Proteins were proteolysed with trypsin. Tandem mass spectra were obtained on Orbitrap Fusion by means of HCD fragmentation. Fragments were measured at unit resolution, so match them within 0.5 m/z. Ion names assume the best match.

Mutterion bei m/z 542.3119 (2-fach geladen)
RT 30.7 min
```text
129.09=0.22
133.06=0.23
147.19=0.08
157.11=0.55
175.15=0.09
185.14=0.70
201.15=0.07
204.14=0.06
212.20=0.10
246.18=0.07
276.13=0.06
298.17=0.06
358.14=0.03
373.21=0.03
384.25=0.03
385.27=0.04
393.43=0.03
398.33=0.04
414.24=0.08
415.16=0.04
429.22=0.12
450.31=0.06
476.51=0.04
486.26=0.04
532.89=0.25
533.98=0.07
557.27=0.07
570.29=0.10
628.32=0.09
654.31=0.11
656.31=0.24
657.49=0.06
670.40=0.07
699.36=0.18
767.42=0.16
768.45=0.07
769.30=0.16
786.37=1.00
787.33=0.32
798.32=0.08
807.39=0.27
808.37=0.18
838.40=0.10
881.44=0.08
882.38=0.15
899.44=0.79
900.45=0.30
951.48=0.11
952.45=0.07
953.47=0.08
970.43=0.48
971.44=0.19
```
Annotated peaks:
y_1+ +N: 133.06
y_2+ +L: 246.18
y_4+ +PA: 414.24
y_5+ +R: 570.29
y_6+ +E: 699.36
y_7+ +S: 786.37
y_8+ +I: 899.44
y_8++: 450.31
y_9+ +A: 970.43
b_2+ +IA: 185.14
b_3+ +I: 298.17
b_4+ +S: 385.27
b_6+ +ER: 670.40
b_7+ +P: 767.42
b_8+ +A: 838.40
b_9+ +L: 951.48
y_7-NH3+: 769.30
y_8-H2O+: 881.44
y_8-NH3+: 882.38
y_9-NH3+: 953.47
a_2+: 157.11
y_7+ 13C: 787.33
y_8+ 13C: 900.45
y_9+ 13C: 971.44
Potential peptides:
#1 IAISERPALN: confident
Modified residues: none
Elemental formula: C47H82N14O15
Calculated mass: 1082.6084 Da
Precursor mass error: +0.8 ppm
Explained intensity: 70%
Cleavages seen: 9 of 9
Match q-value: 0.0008
Measured neutral mass: 1082.609 Da